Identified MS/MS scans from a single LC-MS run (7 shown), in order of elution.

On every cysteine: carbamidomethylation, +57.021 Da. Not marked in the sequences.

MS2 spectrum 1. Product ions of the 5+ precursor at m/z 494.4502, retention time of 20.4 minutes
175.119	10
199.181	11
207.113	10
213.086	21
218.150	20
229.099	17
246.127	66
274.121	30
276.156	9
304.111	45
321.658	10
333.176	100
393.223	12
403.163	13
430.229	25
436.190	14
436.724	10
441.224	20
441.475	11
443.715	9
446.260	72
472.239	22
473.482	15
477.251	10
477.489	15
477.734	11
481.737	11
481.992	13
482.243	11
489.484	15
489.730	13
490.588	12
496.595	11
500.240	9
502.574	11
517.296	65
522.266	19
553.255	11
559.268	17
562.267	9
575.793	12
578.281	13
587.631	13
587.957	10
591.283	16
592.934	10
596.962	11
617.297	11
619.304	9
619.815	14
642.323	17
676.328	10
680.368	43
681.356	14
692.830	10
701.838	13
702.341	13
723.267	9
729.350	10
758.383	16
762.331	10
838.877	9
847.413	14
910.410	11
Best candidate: CLEAHEIGKHNKEEIYAIGEK, probability 90%
Calculated mass: 2467.2166 Da
Bond coverage: 9 of 20
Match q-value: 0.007
Measured neutral mass: 2467.215 Da
Peaks accounted for:
175.119	10	?
199.181	11	?
207.113	10	?
213.086	21	?
218.150	20	?
229.099	17	?
246.127	66	a2
274.121	30	b2
276.156	9	y2
304.111	45	?
321.658	10	?
333.176	100	y3
393.223	12	?
403.163	13	b3
430.229	25	?
436.190	14	?
436.724	10	?
441.224	20	?
441.475	11	?
443.715	9	?
446.260	72	y4
472.239	22	?
473.482	15	?
477.251	10	?
477.489	15	?
477.734	11	?
481.737	11	?
481.992	13	?
482.243	11	?
489.484	15	?
489.730	13	?
490.588	12	?
496.595	11	?
500.240	9	?
502.574	11	?
517.296	65	y5
522.266	19	?
553.255	11	?
559.268	17	b14 3+
562.267	9	?
575.793	12	?
578.281	13	?
587.631	13	?
587.957	10	?
591.283	16	?
592.934	10	?
596.962	11	b15 3+
617.297	11	?
619.304	9	?
619.815	14	?
642.323	17	?
676.328	10	?
680.368	43	y6
681.356	14	?
692.830	10	?
701.838	13	?
702.341	13	?
723.267	9	?
729.350	10	?
758.383	16	?
762.331	10	?
838.877	9	?
847.413	14	?
910.410	11	b8

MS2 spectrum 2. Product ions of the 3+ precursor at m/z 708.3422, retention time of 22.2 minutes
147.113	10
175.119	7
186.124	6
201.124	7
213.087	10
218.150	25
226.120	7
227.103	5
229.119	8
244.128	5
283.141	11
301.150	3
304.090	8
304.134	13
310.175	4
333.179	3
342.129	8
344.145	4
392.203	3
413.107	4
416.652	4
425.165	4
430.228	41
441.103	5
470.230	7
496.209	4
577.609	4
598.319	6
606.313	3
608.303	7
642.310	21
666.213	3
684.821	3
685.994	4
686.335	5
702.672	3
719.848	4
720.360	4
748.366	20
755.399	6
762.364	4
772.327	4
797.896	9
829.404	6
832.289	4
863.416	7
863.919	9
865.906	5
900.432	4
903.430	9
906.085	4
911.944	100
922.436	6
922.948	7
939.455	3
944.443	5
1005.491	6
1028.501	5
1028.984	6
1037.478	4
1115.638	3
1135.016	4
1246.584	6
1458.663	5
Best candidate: DGKPMVGNYRPPCPLHER, probability 90%
Calculated mass: 2122.0200 Da
Bond coverage: 8 of 17
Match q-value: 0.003
Measured neutral mass: 2122.005 Da
Peaks accounted for:
147.113	10	?
175.119	7	y1
186.124	6	?
201.124	7	?
213.087	10	?
218.150	25	?
226.120	7	?
227.103	5	?
229.119	8	?
244.128	5	?
283.141	11	b3-H2O
301.150	3	b3
304.090	8	?
304.134	13	?
310.175	4	?
333.179	3	?
342.129	8	?
344.145	4	?
392.203	3	?
413.107	4	?
416.652	4	?
425.165	4	?
430.228	41	?
441.103	5	?
470.230	7	?
496.209	4	?
577.609	4	?
598.319	6	?
606.313	3	?
608.303	7	b11 2+
642.310	21	?
666.213	3	?
684.821	3	?
685.994	4	?
686.335	5	?
702.672	3	precursor-NH3 3+
719.848	4	y11 2+
720.360	4	?
748.366	20	y12 2+
755.399	6	?
762.364	4	?
772.327	4	?
797.896	9	y13 2+
829.404	6	?
832.289	4	?
863.416	7	y14 2+
863.919	9	y14 2+ 13C
865.906	5	?
900.432	4	?
903.430	9	y15-NH3 2+
906.085	4	?
911.944	100	y15 2+
922.436	6	?
922.948	7	?
939.455	3	?
944.443	5	?
1005.491	6	y8
1028.501	5	?
1028.984	6	?
1037.478	4	?
1115.638	3	?
1135.016	4	?
1246.584	6	?
1458.663	5	?
Apparently also in the isolation window: IDDPEDKKPEDWDKPQHIPDPDAK (4+), giving y1 (147.11) | y2 (218.15) | b2 (229.12) | y3 (333.18) | b3 (344.15) | y4 (430.23) | y6 (642.31)

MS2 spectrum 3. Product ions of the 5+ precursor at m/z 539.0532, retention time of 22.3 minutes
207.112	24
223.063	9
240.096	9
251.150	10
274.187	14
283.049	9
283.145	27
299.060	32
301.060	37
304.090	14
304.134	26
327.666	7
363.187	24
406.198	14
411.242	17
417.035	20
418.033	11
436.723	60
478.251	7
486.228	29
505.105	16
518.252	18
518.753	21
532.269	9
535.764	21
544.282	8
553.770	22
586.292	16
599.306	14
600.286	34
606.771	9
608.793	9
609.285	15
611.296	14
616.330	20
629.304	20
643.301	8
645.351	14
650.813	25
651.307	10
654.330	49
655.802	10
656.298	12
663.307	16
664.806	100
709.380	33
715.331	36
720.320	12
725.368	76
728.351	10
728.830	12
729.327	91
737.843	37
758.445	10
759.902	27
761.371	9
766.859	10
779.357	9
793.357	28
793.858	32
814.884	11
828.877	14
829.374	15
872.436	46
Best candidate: AREELEARDEEEQAYFANEHVR, probability 99%
Calculated mass: 2690.2321 Da
Bond coverage: 15 of 21
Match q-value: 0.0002
Measured neutral mass: 2690.230 Da
Peaks accounted for:
207.112	24	?
223.063	9	?
240.096	9	?
251.150	10	?
274.187	14	y2
283.049	9	?
283.145	27	?
299.060	32	?
301.060	37	?
304.090	14	?
304.134	26	?
327.666	7	y5 2+
363.187	24	y6 2+
406.198	14	?
411.242	17	y3
417.035	20	?
418.033	11	?
436.723	60	y7 2+
478.251	7	b8 2+
486.228	29	b4
505.105	16	?
518.252	18	y8 2+
518.753	21	y8 2+ 13C
532.269	9	?
535.764	21	b9 2+
544.282	8	?
553.770	22	y9 2+
586.292	16	?
599.306	14	b5
600.286	34	b10 2+
606.771	9	?
608.793	9	y10-H2O 2+
609.285	15	y10-NH3 2+
611.296	14	?
616.330	20	?
629.304	20	?
643.301	8	?
645.351	14	?
650.813	25	?
651.307	10	?
654.330	49	y5
655.802	10	b11-H2O 2+
656.298	12	b16 3+
663.307	16	?
664.806	100	b11 2+
709.380	33	?
715.331	36	?
720.320	12	b12-H2O 2+
725.368	76	y6
728.351	10	b6
728.830	12	?
729.327	91	b12 2+
737.843	37	y12-H2O 2+
758.445	10	?
759.902	27	?
761.371	9	?
766.859	10	?
779.357	9	?
793.357	28	b13 2+
793.858	32	b13 2+ 13C
814.884	11	?
828.877	14	b14 2+
829.374	15	b14 2+ 13C
872.436	46	y7

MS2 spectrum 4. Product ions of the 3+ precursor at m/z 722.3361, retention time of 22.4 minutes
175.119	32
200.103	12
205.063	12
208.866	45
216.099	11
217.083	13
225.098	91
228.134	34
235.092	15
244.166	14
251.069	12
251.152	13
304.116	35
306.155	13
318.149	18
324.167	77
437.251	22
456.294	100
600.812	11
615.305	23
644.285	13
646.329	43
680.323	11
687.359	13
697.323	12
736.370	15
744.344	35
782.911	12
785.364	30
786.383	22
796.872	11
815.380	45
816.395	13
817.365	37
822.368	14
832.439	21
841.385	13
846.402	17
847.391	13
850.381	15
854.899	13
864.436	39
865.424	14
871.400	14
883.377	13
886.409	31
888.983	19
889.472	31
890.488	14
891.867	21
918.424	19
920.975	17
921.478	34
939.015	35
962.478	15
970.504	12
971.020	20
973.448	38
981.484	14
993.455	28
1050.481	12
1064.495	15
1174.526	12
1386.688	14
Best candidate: ELEHQVQEAQSAAETAHMR, probability 99%
Calculated mass: 2163.9967 Da
Bond coverage: 11 of 18
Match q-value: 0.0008
Measured neutral mass: 2163.986 Da
Peaks accounted for:
175.119	32	y1
200.103	12	?
205.063	12	?
208.866	45	?
216.099	11	?
217.083	13	?
225.098	91	?
228.134	34	?
235.092	15	?
244.166	14	?
251.069	12	?
251.152	13	?
304.116	35	?
306.155	13	y2
318.149	18	?
324.167	77	?
437.251	22	?
456.294	100	?
600.812	11	?
615.305	23	y5
644.285	13	?
646.329	43	?
680.323	11	?
687.359	13	?
697.323	12	?
736.370	15	b6
744.344	35	y6
782.911	12	?
785.364	30	?
786.383	22	?
796.872	11	?
815.380	45	y7
816.395	13	?
817.365	37	b15-H2O 2+
822.368	14	?
832.439	21	?
841.385	13	?
846.402	17	b7-H2O
847.391	13	b7-NH3
850.381	15	?
854.899	13	?
864.436	39	b7
865.424	14	?
871.400	14	?
883.377	13	?
886.409	31	y8
888.983	19	?
889.472	31	?
890.488	14	?
891.867	21	?
918.424	19	?
920.975	17	?
921.478	34	?
939.015	35	?
962.478	15	?
970.504	12	?
971.020	20	?
973.448	38	y9
981.484	14	?
993.455	28	b8
1050.481	12	?
1064.495	15	b9
1174.526	12	b10-H2O
1386.688	14	?

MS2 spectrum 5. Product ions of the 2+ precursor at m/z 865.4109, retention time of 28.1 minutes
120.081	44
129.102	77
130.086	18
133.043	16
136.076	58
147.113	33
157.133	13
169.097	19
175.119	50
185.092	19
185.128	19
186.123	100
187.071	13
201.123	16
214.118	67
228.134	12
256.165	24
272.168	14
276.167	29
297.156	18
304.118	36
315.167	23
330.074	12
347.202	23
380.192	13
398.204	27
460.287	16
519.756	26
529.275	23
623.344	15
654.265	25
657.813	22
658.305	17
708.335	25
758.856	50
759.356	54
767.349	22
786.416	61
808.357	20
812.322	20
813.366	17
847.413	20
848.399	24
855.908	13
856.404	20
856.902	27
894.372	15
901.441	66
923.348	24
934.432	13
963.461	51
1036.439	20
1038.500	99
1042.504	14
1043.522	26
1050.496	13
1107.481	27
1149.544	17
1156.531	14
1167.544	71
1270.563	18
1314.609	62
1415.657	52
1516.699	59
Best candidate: NVTTFEHDYYIATR, probability 99%
Calculated mass: 1728.8107 Da
Bond coverage: 12 of 13
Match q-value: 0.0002
Measured neutral mass: 1728.807 Da
Peaks accounted for:
120.081	44	F immonium
129.102	77	?
130.086	18	?
133.043	16	?
136.076	58	Y immonium
147.113	33	?
157.133	13	internal IA-CO
169.097	19	?
175.119	50	y1
185.092	19	?
185.128	19	internal IA
186.123	100	a2
187.071	13	?
201.123	16	internal VT
214.118	67	b2
228.134	12	?
256.165	24	?
272.168	14	?
276.167	29	y2
297.156	18	b3-H2O
304.118	36	?
315.167	23	b3
330.074	12	?
347.202	23	y3
380.192	13	?
398.204	27	b4-H2O
460.287	16	y4
519.756	26	y8 2+
529.275	23	?
623.344	15	y5
654.265	25	?
657.813	22	y10 2+
658.305	17	?
708.335	25	y11 2+
758.856	50	y12 2+
759.356	54	y12 2+ 13C
767.349	22	?
786.416	61	y6
808.357	20	?
812.322	20	?
813.366	17	?
847.413	20	?
848.399	24	?
855.908	13	?
856.404	20	precursor-H2O 2+
856.902	27	precursor-NH3 2+
894.372	15	?
901.441	66	y7
923.348	24	?
934.432	13	?
963.461	51	?
1036.439	20	?
1038.500	99	y8
1042.504	14	?
1043.522	26	?
1050.496	13	?
1107.481	27	b9
1149.544	17	y9-H2O
1156.531	14	?
1167.544	71	y9
1270.563	18	?
1314.609	62	y10
1415.657	52	y11
1516.699	59	y12

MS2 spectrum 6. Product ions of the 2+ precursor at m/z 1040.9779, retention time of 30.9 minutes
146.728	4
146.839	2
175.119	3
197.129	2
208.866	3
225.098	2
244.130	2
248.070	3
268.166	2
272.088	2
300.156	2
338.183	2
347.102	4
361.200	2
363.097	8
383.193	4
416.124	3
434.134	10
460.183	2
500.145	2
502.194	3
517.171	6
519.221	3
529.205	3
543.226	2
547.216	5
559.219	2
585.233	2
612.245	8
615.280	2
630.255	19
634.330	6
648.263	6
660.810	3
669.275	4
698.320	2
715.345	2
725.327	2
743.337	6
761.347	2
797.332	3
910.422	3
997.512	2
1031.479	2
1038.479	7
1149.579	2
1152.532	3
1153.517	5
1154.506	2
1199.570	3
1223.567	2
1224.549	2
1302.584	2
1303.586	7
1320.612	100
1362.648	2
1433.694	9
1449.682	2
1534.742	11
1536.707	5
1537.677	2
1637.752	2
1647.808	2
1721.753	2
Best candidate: SCDALTIPANGALQGNCYR, probability 99%
Calculated mass: 2079.9466 Da
Bond coverage: 15 of 18
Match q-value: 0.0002
Measured neutral mass: 2079.941 Da
Peaks accounted for:
146.728	4	?
146.839	2	?
175.119	3	y1
197.129	2	?
208.866	3	?
225.098	2	?
244.130	2	?
248.070	3	b2
268.166	2	?
272.088	2	?
300.156	2	internal DAL
338.183	2	y2
347.102	4	internal CDA
361.200	2	?
363.097	8	b3
383.193	4	?
416.124	3	b4-H2O
434.134	10	b4
460.183	2	internal CDAL
500.145	2	?
502.194	3	?
517.171	6	?
519.221	3	a5
529.205	3	b5-H2O
543.226	2	?
547.216	5	b5
559.219	2	?
585.233	2	?
612.245	8	y4
615.280	2	?
630.255	19	b6-H2O
634.330	6	?
648.263	6	b6
660.810	3	y12 2+
669.275	4	y5
698.320	2	?
715.345	2	?
725.327	2	?
743.337	6	b7-H2O
761.347	2	b7
797.332	3	y6
910.422	3	y7
997.512	2	?
1031.479	2	?
1038.479	7	y9
1149.579	2	?
1152.532	3	y10
1153.517	5	b12-H2O
1154.506	2	b12-NH3
1199.570	3	?
1223.567	2	y11
1224.549	2	?
1302.584	2	?
1303.586	7	y12-NH3
1320.612	100	y12
1362.648	2	?
1433.694	9	y13
1449.682	2	?
1534.742	11	y14
1536.707	5	?
1537.677	2	?
1637.752	2	?
1647.808	2	y15
1721.753	2	?

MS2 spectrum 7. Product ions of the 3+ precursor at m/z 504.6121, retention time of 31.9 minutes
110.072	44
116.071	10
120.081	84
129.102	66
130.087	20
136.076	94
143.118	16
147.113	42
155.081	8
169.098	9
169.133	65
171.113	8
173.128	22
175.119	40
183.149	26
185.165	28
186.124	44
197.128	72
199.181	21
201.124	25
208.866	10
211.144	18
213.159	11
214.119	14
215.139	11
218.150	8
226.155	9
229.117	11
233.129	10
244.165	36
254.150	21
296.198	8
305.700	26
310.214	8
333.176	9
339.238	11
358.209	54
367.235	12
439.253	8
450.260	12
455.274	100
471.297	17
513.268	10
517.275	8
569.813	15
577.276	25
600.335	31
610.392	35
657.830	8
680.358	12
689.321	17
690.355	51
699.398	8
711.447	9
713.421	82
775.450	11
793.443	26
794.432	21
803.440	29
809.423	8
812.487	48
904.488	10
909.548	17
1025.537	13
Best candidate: YPLLSDLNHQIAK, probability 90%
Calculated mass: 1510.8144 Da
Bond coverage: 5 of 12
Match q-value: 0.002
Measured neutral mass: 1510.814 Da
Peaks accounted for:
110.072	44	H immonium
116.071	10	?
120.081	84	?
129.102	66	y1-H2O
130.087	20	y1-NH3
136.076	94	Y immonium
143.118	16	?
147.113	42	y1
155.081	8	?
169.098	9	?
169.133	65	?
171.113	8	?
173.128	22	?
175.119	40	?
183.149	26	?
185.165	28	?
186.124	44	?
197.128	72	?
199.181	21	?
201.124	25	y2-NH3
208.866	10	?
211.144	18	?
213.159	11	?
214.119	14	?
215.139	11	?
218.150	8	y2
226.155	9	?
229.117	11	?
233.129	10	a2
244.165	36	?
254.150	21	?
296.198	8	?
305.700	26	?
310.214	8	?
333.176	9	?
339.238	11	?
358.209	54	?
367.235	12	?
439.253	8	?
450.260	12	y12 3+
455.274	100	?
471.297	17	?
513.268	10	y9 2+
517.275	8	?
569.813	15	y10 2+
577.276	25	?
600.335	31	?
610.392	35	?
657.830	8	?
680.358	12	?
689.321	17	?
690.355	51	?
699.398	8	?
711.447	9	?
713.421	82	?
775.450	11	?
793.443	26	?
794.432	21	?
803.440	29	?
809.423	8	?
812.487	48	?
904.488	10	?
909.548	17	?
1025.537	13	y9
Apparently also in the isolation window: QRYELLTPGVIPK (3+), giving y2 (244.17) | b4 (577.28) | y6 (610.39) | b5 (690.36) | b6 (803.44) | b7 (904.49)

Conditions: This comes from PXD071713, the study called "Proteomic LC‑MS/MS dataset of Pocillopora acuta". The sample is from Pocillopora acuta. Conditions of this sample: material: whole larvae (pool of 10); time: stage 4 settler. Digestion enzyme: trypsin. Spectra were acquired by HCD fragmentation; the instrument was Q Exactive HF.